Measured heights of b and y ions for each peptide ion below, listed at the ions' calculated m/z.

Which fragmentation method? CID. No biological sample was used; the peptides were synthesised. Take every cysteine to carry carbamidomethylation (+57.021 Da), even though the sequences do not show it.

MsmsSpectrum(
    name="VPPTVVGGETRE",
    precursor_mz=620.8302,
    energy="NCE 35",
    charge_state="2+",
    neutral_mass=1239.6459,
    mz=[197.128, 294.181, 304.162, 324.651, 395.229, 405.209, 474.243, 494.297, 522.770, 534.252, 547.304, 571.296, 591.273, 593.366, 648.295, 650.387, 707.409, 747.363, 836.451, 846.432, 937.499, 947.479, 1044.532, 1093.600, 1141.585],
    intensity=[4, 1, 1, 1, 2, 5, 1, 11, 20, 1, 7, 100, 5, 11, 16, 3, 1, 20, 3, 3, 1, 2, 45, 1, 1],
    annotation=["b2", "b3", "y2", "y6^2", "b4", "y3", "y9^2", "b5", "y10^2", "y4", "b11^2", "y11^2", "y5", "b6", "y6", "b7", "b8", "y7", "b9", "y8", "b10", "y9", "y10", "b11", "y11"]
)

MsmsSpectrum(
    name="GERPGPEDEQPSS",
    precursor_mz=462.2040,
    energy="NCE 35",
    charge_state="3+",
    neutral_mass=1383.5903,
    mz=[187.071, 249.127, 290.135, 297.653, 343.172, 362.175, 418.193, 419.688, 440.225, 484.209, 497.247, 547.236, 548.239, 596.765, 599.770, 640.281, 662.263, 664.292, 723.342, 791.305, 838.369, 888.358, 1095.470],
    intensity=[5, 1, 2, 14, 14, 100, 3, 14, 2, 8, 9, 2, 11, 1, 6, 5, 5, 1, 4, 1, 1, 1, 1],
    annotation=["b2", "b5^2", "y3", "b6^2", "b3", "b7^2", "y4", "b8^2", "b4", "b9^2", "b5", "y5", "b10^2", "b11^2", "y11^2", "b12^2", "y6", "y12^2", "b7", "y7", "b8", "y8", "b10"]
)

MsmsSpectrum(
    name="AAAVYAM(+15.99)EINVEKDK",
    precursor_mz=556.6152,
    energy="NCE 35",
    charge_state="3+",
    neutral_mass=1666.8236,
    mz=[214.119, 260.142, 262.140, 309.676, 313.187, 366.698, 390.235, 423.240, 476.250, 487.761, 547.287, 561.279, 596.798, 678.329, 694.323, 703.853, 727.863, 732.389, 761.366, 763.382, 798.901, 823.365, 845.473, 936.450, 974.515, 1050.492],
    intensity=[4, 1, 1, 1, 4, 1, 1, 1, 2, 1, 3, 1, 5, 47, 1, 1, 23, 1, 1, 100, 5, 1, 1, 1, 1, 1],
    annotation=["b3", "y4^2", "y2", "y5^2", "b4", "y6^2", "y3", "y7^2", "b5", "y8^2", "b6", "y9^2", "y10^2", "y11^2", "b7", "b13^2", "y12^2", "y6", "b14^2", "y13^2", "y14^2", "b8", "y7", "b9", "y8", "b10"]
)

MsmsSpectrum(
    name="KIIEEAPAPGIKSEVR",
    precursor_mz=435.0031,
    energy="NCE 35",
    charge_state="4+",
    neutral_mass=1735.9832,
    mz=[175.119, 178.139, 202.119, 206.790, 242.186, 244.485, 263.492, 274.187, 295.843, 307.181, 309.682, 319.522, 342.700, 351.873, 355.270, 366.224, 375.552, 391.226, 394.735, 403.230, 416.583, 418.566, 426.745, 443.261, 445.594, 461.581, 475.271, 478.780, 484.313, 488.608, 490.262, 499.275, 521.631, 527.306, 536.970, 560.324, 562.825, 613.356, 618.357, 624.372, 627.346, 684.393, 691.867, 731.441, 732.409, 748.409, 781.445, 788.462, 852.483, 885.515],
    intensity=[1, 1, 1, 1, 1, 1, 1, 1, 4, 4, 1, 2, 18, 69, 2, 1, 6, 3, 1, 1, 1, 2, 4, 8, 1, 1, 1, 2, 2, 1, 1, 1, 1, 100, 2, 1, 5, 27, 1, 1, 1, 14, 1, 1, 1, 1, 1, 1, 1, 1],
    annotation=["y1", "b3^2", "y3^2", "y5^3", "b2", "y6^3", "y7^3", "y2", "y8^3", "b5^2", "y5^2", "y9^3", "b6^2", "y10^3", "b3", "y6^2", "y11^3", "b7^2", "y7^2", "y3", "b12^3", "y12^3", "b8^2", "y8^2", "b13^3", "y13^3", "b9^2", "y9^2", "b4", "b14^3", "y4", "y14^3", "b15^3", "y10^2", "y15^3", "b11^2", "y11^2", "b5", "y5", "b12^2", "y12^2", "b6", "y13^2", "y6", "b14^2", "y14^2", "b7", "y7", "b8", "y8"]
)

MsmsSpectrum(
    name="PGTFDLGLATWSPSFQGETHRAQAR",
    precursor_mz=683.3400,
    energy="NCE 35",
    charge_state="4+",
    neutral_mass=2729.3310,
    mz=[201.122, 223.130, 246.156, 246.809, 256.129, 301.180, 323.506, 342.513, 374.215, 385.199, 403.198, 420.233, 434.222, 445.252, 463.232, 495.583, 513.265, 518.225, 524.594, 577.295, 586.620, 601.353, 620.303, 631.309, 643.982, 650.829, 688.330, 694.345, 700.684, 738.379, 738.412, 742.871, 762.703, 776.721, 786.382, 786.387, 801.414, 839.459, 852.747, 859.426, 872.451, 878.433, 879.427, 929.951, 965.469, 973.499, 1022.011, 1025.524, 1050.522, 1065.500, 1143.551, 1153.582, 1159.578, 1164.578, 1238.112, 1243.098, 1246.610, 1278.617, 1300.651, 1387.682],
    intensity=[1, 1, 1, 1, 1, 1, 1, 1, 1, 1, 1, 1, 1, 1, 1, 37, 6, 6, 17, 3, 14, 13, 10, 7, 8, 6, 3, 8, 1, 5, 5, 100, 1, 1, 60, 60, 19, 3, 3, 3, 12, 1, 35, 18, 8, 8, 1, 1, 1, 1, 1, 1, 1, 1, 1, 1, 2, 1, 1, 1],
    annotation=["y5^3", "y4^2", "y2", "y6^3", "b3", "y5^2", "y8^3", "y9^3", "y3", "y10^3", "b4", "y7^2", "y11^3", "y4", "y12^3", "y13^3", "y9^2", "b5", "y14^3", "y10^2", "y15^3", "y5", "y16^3", "b6", "y17^3", "y11^2", "b7", "y12^2", "y19^3", "y20^3", "y6", "y13^2", "b21^3", "y21^3", "b22^3", "y14^2", "b8", "y7", "b24^3", "y23^3", "b9", "y24^3", "y15^2", "y16^2", "y17^2", "b10", "y18^2", "y9", "y19^2", "b20^2", "b21^2", "y10", "b11", "y21^2", "y22^2", "b23^2", "b12", "b24^2", "y11", "y12"]
)

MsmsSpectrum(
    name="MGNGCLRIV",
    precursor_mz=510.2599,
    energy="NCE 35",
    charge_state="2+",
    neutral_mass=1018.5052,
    mz=[189.069, 231.170, 303.112, 330.697, 359.207, 360.134, 387.271, 395.178, 416.229, 444.740, 451.720, 520.164, 633.248, 660.386, 717.408, 789.349, 831.451, 888.472, 902.434],
    intensity=[3, 10, 6, 1, 1, 6, 28, 13, 12, 7, 100, 1, 3, 13, 21, 17, 10, 17, 8],
    annotation=["b2", "y2", "b3", "y5^2", "y6^2", "b4", "y3", "b7^2", "y7^2", "y8^2", "b8^2", "b5", "b6", "y5", "y6", "b7", "y7", "y8", "b8"]
)

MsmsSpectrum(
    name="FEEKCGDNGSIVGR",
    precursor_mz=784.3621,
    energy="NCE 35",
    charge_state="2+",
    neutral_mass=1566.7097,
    mz=[232.140, 277.118, 331.209, 406.161, 409.212, 444.293, 490.693, 517.738, 519.203, 531.325, 534.256, 562.719, 581.785, 588.346, 619.261, 646.307, 668.796, 694.286, 697.306, 702.389, 710.828, 751.308, 817.416, 866.335, 874.438, 980.378, 1034.468, 1037.399, 1124.431, 1162.563, 1237.515, 1291.606, 1336.584, 1393.605, 1420.649],
    intensity=[5, 7, 9, 8, 1, 6, 1, 2, 1, 5, 6, 1, 32, 16, 1, 63, 1, 20, 1, 75, 8, 6, 9, 40, 56, 4, 100, 2, 1, 8, 4, 5, 9, 1, 1],
    annotation=["y2", "b2", "y3", "b3", "y8^2", "y4", "b8^2", "y10^2", "b9^2", "y5", "b4", "b10^2", "y11^2", "y6", "b11^2", "y12^2", "b12^2", "b5", "b13^2", "y7", "y13^2", "b6", "y8", "b7", "y9", "b8", "y10", "b9", "b10", "y11", "b11", "y12", "b12", "b13", "y13"]
)

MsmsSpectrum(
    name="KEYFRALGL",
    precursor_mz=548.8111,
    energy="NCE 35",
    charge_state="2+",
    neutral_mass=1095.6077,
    mz=[189.123, 258.145, 265.176, 302.207, 338.711, 362.692, 373.245, 398.211, 420.242, 421.208, 454.753, 483.264, 484.764, 529.346, 568.277, 676.414, 724.378, 795.415, 839.477, 908.499, 965.520, 968.520],
    intensity=[4, 5, 1, 1, 1, 1, 1, 1, 1, 5, 43, 19, 1, 9, 2, 22, 4, 3, 96, 4, 2, 100],
    annotation=["y2", "b2", "y5^2", "y3", "y6^2", "b5^2", "y4", "b6^2", "y7^2", "b3", "b7^2", "b8^2", "y8^2", "y5", "b4", "y6", "b5", "b6", "y7", "b7", "b8", "y8"]
)